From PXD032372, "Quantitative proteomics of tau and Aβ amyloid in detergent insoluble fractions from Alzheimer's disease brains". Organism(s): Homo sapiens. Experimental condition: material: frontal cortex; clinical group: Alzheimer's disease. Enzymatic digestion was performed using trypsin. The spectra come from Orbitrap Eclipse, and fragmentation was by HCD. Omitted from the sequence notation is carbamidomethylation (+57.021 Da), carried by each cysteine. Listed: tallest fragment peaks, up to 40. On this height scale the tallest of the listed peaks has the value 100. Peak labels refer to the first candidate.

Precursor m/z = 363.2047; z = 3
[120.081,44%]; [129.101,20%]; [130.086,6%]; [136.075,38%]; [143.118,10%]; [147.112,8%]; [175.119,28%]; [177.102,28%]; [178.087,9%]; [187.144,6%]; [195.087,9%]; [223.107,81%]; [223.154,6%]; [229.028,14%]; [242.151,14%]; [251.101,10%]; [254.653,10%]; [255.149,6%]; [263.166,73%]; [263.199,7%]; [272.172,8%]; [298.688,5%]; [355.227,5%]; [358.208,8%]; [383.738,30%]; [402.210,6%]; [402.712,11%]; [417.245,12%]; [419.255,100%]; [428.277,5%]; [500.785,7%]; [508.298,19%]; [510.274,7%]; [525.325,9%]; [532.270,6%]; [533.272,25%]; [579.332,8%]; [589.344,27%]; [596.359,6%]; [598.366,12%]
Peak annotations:
175.119	y1
272.172	y2
428.277	y3
525.325	y4
263.166	y4++
596.359	y5
298.688	y5++
355.227	y6++
383.738	y7++
419.255	y8++
500.785	y9++
251.101	b2
508.298	y4-NH3
254.653	y4-NH3++
579.332	y5-NH3
223.107	a2
242.151	internal AGL
136.075	immonium Y
Likeliest peptide: SYAGLAPRPR, probability 99%
Modified residues: none
Chemical formula: C48H78N16O13
Intensity explained: 61%
Backbone bonds with an ion: 9 of 9
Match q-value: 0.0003
Protein's organism: Homo sapiens
Observed mass: 1086.592 Da
Peptide ends: one end was not made by the enzyme
Stretches of unproven order: none